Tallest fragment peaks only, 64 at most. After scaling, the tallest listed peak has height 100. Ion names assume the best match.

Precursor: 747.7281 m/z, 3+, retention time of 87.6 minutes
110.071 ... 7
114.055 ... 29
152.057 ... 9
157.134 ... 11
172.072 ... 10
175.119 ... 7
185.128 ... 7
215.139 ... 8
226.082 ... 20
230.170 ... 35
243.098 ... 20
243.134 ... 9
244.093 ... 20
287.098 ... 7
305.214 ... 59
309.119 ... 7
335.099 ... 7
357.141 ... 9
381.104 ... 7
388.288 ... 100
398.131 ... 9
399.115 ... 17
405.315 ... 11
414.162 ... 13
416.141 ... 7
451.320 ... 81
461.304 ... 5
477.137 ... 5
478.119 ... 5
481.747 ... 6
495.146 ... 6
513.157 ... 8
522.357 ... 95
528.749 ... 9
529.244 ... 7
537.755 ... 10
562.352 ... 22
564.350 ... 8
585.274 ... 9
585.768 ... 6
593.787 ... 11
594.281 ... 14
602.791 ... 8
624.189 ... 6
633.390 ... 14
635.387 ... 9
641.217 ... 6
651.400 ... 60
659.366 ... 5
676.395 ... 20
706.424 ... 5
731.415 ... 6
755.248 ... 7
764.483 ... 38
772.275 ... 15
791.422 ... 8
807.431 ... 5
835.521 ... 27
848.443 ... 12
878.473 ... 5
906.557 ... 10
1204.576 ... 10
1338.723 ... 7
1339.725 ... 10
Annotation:
- y1, 451.320
- y2, 522.357
- y3, 651.400
- y4, 764.483
- y5, 835.521
- y6, 906.557
- b1, 114.055
- b2, 243.098
- b3, 357.141
- b4, 414.162
- b7, 772.275
- b8, 1204.576
- b8 2+, 602.791
- y3-H2O, 633.390
- b7-NH3, 755.248
- b8-H2O 2+, 593.787
- b8-NH3 2+, 594.281
- internal-AL-CO, 157.134
- internal-NG, 172.072
- internal-AL, 185.128
- internal-LE-CO, 215.139
- internal-EN-H2O, 226.082
- internal-LE, 243.134
- internal-EN, 244.093
- internal-NGD, 287.098
- internal-ENGD, 416.141
- internal-EK(+304.21), 562.352
- internal-K(+304.21)M, 564.350
- internal-K(+304.21)MA, 635.387
- internal-NEK(+304.21), 676.395
- internal-K(+304.21)MAA, 706.424
- internal-DNEK(+304.21), 791.422
- internal-NEK(+304.21)M, 807.431
- tag ion, 305.214
Candidates, best first:
#1 (+42.01)-AENGDNEK(+304.21)MAALEAK(+304.21) [firm]
Modifications: acetylation on the N-terminus, a TMTpro tag on K8 and a TMTpro tag on K15
Calculated monoisotopic mass: 2240.1604 Da
Error: +0.9 ppm
Cleavages seen: 12 of 14
From protein: Lupus La protein (SSB, P05455)
Taxon: Homo sapiens
Observed mass: 2240.162 Da
Order taken from the database: D5-E7

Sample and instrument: Biological source: Homo sapiens. The study asks how a gain-of-function mutation in the ubiquitin ligase adaptor KLHL24 causes heart failure. It compares patient-derived induced pluripotent stem cell cardiomyocytes carrying the mutation with gene-repaired isogenic controls by TMT proteomics, and patient left ventricle tissue with control tissue by label-free proteomics. Peptides were generated by digestion with trypsin. The measurements used Orbitrap Exploris 480 as the mass spectrometer and HCD for fragmentation.